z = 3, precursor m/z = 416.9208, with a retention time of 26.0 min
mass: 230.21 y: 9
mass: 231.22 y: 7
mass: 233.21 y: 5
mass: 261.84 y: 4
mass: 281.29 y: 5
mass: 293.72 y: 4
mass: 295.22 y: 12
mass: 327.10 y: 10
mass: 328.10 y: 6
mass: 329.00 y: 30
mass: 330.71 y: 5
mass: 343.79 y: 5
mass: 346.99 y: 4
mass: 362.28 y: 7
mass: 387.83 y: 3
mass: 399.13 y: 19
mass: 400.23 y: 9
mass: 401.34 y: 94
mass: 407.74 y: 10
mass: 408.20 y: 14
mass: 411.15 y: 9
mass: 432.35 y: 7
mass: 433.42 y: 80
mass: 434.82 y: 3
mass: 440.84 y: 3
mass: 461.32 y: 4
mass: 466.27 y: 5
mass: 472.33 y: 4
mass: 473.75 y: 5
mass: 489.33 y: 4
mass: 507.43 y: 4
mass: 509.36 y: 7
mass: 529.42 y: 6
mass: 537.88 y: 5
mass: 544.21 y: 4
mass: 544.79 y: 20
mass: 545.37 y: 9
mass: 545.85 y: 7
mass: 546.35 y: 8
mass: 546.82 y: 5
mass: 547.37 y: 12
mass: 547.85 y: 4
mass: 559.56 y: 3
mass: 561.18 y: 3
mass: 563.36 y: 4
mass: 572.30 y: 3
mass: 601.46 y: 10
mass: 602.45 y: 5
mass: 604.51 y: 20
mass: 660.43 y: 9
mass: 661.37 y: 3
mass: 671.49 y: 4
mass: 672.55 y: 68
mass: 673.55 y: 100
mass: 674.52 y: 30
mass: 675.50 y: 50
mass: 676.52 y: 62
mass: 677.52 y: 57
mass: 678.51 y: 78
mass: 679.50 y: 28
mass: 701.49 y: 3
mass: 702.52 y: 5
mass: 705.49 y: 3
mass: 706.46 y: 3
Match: [+304.2071]-RQPPPPPR [0.90]
Mods: a TMTpro tag on the N-terminus | Calculated mass: 1247.7423 Da | Error: -1.4 ppm | Explained intensity: 12% | Species: Homo sapiens
Matched peaks:
295.22 → b2++
411.15 → precursor-H2O+++
433.42 → a1
461.32 → b1
466.27 → y4
563.36 → y5
660.43 → y6
661.37 → y6 M+1

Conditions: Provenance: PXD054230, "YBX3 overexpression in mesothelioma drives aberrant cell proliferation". Species sampled: Homo sapiens. Experimental condition: material: cultured cells; mixed conditions: mesothelioma patient-derived cell lines 7T, 8T, 13T and healthy primary control cells. The proteins were cleaved with trypsin. Tandem mass spectra were obtained on Orbitrap Fusion Lumos by means of CID fragmentation. Fragment masses are of low resolution, good to about 0.5 m/z.